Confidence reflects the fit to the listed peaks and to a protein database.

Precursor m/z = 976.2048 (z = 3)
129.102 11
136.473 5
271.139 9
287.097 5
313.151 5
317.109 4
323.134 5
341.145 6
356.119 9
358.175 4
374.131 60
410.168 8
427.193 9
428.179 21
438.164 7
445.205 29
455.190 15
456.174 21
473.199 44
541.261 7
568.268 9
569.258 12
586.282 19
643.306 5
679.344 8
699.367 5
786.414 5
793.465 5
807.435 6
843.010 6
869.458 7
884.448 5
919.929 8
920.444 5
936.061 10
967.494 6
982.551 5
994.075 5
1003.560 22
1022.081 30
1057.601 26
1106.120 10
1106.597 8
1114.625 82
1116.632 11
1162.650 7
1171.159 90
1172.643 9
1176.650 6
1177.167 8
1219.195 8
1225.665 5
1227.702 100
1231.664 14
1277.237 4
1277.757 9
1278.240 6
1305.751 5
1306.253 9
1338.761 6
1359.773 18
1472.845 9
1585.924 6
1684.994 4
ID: DSNGVIINAGDSVVLIKDLPVKGSSMVAK (very high, 99%)
Bond coverage: 17 of 28
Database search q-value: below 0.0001
Residues the ladder does not order: D1-N3, G10-D11, S12-V13, P20-V21, G23-K29
Fragment ions:
129.102 11 y1-18
136.473 5 unknown
271.139 9 int. NGV
287.097 5 unknown
313.151 5 unknown
317.109 4 b3
323.134 5 unknown
341.145 6 unknown
356.119 9 b4-18
358.175 4 unknown
374.131 60 b4
410.168 8 unknown
427.193 9 unknown
428.179 21 unknown
438.164 7 unknown
445.205 29 a5
455.190 15 b5-18
456.174 21 b5-17
473.199 44 b5
541.261 7 unknown
568.268 9 b6-18
569.258 12 b6-17
586.282 19 b6
643.306 5 unknown
679.344 8 y7
699.367 5 b7
786.414 5 unknown
793.465 5 y15^2+
807.435 6 y8
843.010 6 y16^2+
869.458 7 unknown
884.448 5 b9
919.929 8 unknown
920.444 5 unknown
936.061 10 y18^2+
967.494 6 unknown
982.551 5 unknown
994.075 5 unknown
1003.560 22 y10
1022.081 30 y20^2+
1057.601 26 y21^2+
1106.120 10 y22-17^2+
1106.597 8 unknown
1114.625 82 y22^2+
1116.632 11 y11
1162.650 7 y23-17^2+
1171.159 90 y23^2+
1172.643 9 unknown
1176.650 6 unknown
1177.167 8 unknown
1219.195 8 y24-17^2+
1225.665 5 unknown
1227.702 100 y24^2+
1231.664 14 y12
1277.237 4 y25^2+
1277.757 9 unknown
1278.240 6 unknown
1305.751 5 y26^2+
1306.253 9 y26^2+ isotope
1338.761 6 unknown
1359.773 18 y13
1472.845 9 y14
1585.924 6 y15
1684.994 4 y16

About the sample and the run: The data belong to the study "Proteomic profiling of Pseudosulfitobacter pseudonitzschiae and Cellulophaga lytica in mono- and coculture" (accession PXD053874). Species in the dataset: Cellulophaga lytica and Pseudosulfitobacter pseudonitzschiae. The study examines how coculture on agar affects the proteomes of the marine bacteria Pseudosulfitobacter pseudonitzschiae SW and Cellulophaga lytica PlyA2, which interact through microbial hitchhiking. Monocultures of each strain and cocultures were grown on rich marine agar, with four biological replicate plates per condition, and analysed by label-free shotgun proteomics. Recorded for this sample: material: cells from agar colonies; medium: RMAR agar (1.2% agar). Digestion enzyme: trypsin. Data were collected with HCD fragmentation on Orbitrap Exploris 480.